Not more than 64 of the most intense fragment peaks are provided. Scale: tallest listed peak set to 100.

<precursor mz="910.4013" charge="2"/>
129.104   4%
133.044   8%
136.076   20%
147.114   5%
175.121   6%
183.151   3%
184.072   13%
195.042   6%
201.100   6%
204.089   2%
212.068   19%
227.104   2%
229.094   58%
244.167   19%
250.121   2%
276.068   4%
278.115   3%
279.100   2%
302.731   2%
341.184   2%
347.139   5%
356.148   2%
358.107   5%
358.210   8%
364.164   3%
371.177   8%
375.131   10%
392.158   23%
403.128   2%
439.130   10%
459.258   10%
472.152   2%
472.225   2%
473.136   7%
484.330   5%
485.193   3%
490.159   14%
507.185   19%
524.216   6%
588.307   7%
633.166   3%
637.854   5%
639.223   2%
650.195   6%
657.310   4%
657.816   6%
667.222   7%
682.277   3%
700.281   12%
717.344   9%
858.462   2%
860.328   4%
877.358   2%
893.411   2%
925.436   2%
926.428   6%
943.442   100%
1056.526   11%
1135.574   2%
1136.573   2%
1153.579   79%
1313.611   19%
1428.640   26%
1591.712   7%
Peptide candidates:
- NNYDC(+57.02)PLPEEETNPK: very strong
Molecular formula: C76H114N20O30S
Theoretical neutral mass: 1818.7730 Da
Precursor error: +8.2 ppm
Intensity explained: 87%
Bonds covered: 12 of 14
Protein's organism: Homo sapiens
Observed mass: 1818.788 Da
Order not shown by the fragments: P8-E9
What each peak is: y1-H2O+ = 129.104, C(cam) immonium = 133.044, Y immonium = 136.076, y1+ = 147.114, a2+ = 201.100, b2-NH3+ = 212.068, internal PE = 227.104, b2+ = 229.094, y2+ = 244.167, internal NY-CO = 250.121, internal DC(+57.02) = 276.068, internal NY = 278.115, internal YD = 279.100, y3-NH3+ = 341.184, internal PEE = 356.148, y3+ = 358.210, a3+ = 364.164, internal C(+57.02)PL = 371.177, b3-NH3+ = 375.131, b3+ = 392.158, internal YDC(+57.02) = 439.130, y4+ = 459.258, y8++ = 472.225, internal PEEE = 485.193, b4-NH3+ = 490.159, b4+ = 507.185, y5+ = 588.307, a5+ = 639.223, b5-NH3+ = 650.195, y11++ = 657.310, y11++ 13C = 657.816, b5+ = 667.222, internal PEEETN = 700.281, y6+ = 717.344, b7-NH3+ = 860.328, b7+ = 877.358, y8-H2O+ = 925.436, y8+ = 943.442, y9+ = 1056.526, y10-H2O+ = 1135.574, y10-H2O+ 13C = 1136.573, y10+ = 1153.579, y11+ = 1313.611, y12+ = 1428.640, y13+ = 1591.712

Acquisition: The sample originates from Homo sapiens. Note that fragmentation was by HCD.